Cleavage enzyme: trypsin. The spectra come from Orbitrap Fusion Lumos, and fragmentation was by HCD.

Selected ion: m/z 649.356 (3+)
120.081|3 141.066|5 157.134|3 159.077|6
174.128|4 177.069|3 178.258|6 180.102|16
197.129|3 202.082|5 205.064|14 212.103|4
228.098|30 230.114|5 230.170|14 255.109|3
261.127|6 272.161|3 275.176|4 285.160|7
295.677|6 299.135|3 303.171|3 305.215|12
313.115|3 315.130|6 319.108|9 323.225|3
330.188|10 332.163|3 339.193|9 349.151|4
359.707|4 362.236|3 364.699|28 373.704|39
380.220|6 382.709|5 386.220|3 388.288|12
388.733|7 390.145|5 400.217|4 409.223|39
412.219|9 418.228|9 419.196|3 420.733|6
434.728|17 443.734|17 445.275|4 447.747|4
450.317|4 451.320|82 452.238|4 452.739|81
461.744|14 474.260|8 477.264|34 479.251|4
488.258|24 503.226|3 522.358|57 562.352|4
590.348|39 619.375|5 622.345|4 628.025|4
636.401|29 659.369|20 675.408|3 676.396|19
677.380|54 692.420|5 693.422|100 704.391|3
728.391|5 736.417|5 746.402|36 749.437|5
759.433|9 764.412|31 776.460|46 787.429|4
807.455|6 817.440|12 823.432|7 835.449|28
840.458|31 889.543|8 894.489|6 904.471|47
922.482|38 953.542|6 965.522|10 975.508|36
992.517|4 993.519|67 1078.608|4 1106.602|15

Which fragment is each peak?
{"451.320": "y(1)+", "522.358": "y(2)+", "636.401": "y(3)+", "693.422": "y(4)+", "840.458": "y(5)+", "420.733": "y(5)++", "953.542": "y(6)+", "362.236": "b(1)+", "477.264": "b(2)+", "590.348": "b(3)+", "677.380": "b(4)+", "764.412": "b(5)+", "835.449": "b(6)+", "922.482": "b(7)+", "993.519": "b(8)+", "1106.602": "b(9)+", "619.375": "y(3)-NH3+", "675.408": "y(4)-H2O+", "676.396": "y(4)-NH3+", "776.460": "y(5)-CH4SO+", "823.432": "y(5)-NH3+", "388.733": "y(5)-CH4SO++", "412.219": "y(5)-NH3++", "889.543": "y(6)-CH4SO+", "659.369": "b(4)-H2O+", "746.402": "b(5)-H2O+", "817.440": "b(6)-H2O+", "904.471": "b(7)-H2O+", "975.508": "b(8)-H2O+", "562.352": "a(3)+", "736.417": "a(5)+", "807.455": "a(6)+", "894.489": "a(7)+", "965.522": "a(8)+", "1078.608": "a(9)+", "628.025": "parent-CH4SO+++", "141.066": "int SA-H2O", "159.077": "int SA", "177.069": "int M(ox)G-CO", "205.064": "int M(ox)G", "212.103": "int ASA-H2O", "230.114": "int ASA", "261.127": "int IM(ox)", "272.161": "int SAI", "319.108": "int M(ox)GN", "332.163": "int AIM(ox)", "390.145": "int M(ox)GNA", "419.196": "int SAIM(ox)", "305.215": "whole tag"}

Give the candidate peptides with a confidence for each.
(tmtpro)-GDLSSASAIM(ox)GNAK(tmtpro)
Chance of being right: 0.99